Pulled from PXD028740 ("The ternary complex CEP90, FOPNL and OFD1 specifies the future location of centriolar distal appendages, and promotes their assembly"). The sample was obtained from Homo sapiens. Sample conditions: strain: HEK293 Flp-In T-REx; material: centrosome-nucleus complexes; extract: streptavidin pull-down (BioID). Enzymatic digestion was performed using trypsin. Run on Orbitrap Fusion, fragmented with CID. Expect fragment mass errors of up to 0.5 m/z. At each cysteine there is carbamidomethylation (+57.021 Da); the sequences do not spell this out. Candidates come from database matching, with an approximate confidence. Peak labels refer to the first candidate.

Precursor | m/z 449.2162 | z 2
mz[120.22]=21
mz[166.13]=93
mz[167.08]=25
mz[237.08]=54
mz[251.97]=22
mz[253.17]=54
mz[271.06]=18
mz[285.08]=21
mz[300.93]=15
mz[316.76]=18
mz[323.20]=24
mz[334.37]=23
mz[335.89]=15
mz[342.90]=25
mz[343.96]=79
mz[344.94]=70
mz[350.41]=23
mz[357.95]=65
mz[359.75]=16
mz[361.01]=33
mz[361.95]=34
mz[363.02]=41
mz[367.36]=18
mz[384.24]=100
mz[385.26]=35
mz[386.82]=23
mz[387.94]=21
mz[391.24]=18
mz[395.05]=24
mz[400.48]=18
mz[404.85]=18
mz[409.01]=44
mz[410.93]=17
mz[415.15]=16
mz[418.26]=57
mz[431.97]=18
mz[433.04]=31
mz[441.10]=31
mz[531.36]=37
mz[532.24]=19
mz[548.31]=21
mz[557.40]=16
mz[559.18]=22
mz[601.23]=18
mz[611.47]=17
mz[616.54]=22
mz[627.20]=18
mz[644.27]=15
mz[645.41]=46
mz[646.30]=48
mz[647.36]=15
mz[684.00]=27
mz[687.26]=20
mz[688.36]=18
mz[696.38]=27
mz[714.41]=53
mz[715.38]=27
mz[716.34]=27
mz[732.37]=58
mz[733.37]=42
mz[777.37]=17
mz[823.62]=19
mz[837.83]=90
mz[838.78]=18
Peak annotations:
y1: 166.13
y2: 253.17
b2: 237.08
b3: 384.24
b4: 531.36
b5: 645.41
b6: 732.37
y5-NH3: 644.27
b6-H2O: 714.41
Imm-F: 120.22
b3 iso1: 385.26
Top candidate: VHFFNSF, probability 95%
Mods: none | Error: -0.3 ppm | Intensity explained: 28% | Residues whose order the peaks leave open: V1-H2